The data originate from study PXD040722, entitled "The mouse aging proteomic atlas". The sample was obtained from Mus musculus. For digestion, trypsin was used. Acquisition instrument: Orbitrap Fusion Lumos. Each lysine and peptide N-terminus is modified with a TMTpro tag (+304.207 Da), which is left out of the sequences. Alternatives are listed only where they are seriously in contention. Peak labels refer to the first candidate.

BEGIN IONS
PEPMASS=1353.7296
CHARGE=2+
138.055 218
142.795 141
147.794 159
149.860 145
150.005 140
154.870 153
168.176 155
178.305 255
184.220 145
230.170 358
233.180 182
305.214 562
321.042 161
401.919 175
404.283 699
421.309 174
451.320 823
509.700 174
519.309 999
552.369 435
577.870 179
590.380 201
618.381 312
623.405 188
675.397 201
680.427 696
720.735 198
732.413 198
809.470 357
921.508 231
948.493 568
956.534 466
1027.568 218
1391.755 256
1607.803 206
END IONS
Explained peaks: 519.309 = b2 | 451.320 = y1 | 404.283 = b1 | 680.427 = y4 | 948.493 = b7 | 305.214 = intact tag | 956.534 = y6 | 552.369 = y2 | 809.470 = y5 | 618.381 = b3 | 1027.568 = y7 | 675.397 = b4 | 590.380 = a3 | 732.413 = b5 | 623.405 = y3
Likeliest peptide: VDVGGSEPASLSYLAFEGATK, probability 99%
Elemental formula: C109[13C]14H194N24[15N]4O39
Theoretical neutral mass: 2705.4409 Da
Bond coverage: 13 of 20
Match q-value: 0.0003
From protein: Exosome complex component RRP40 (Exosc3, Q7TQK4)
Residues: 130-150
Taxon: Mus musculus
Measured neutral mass: 2705.445 Da
Residues whose order the peaks leave open: S6-E7, P8-L14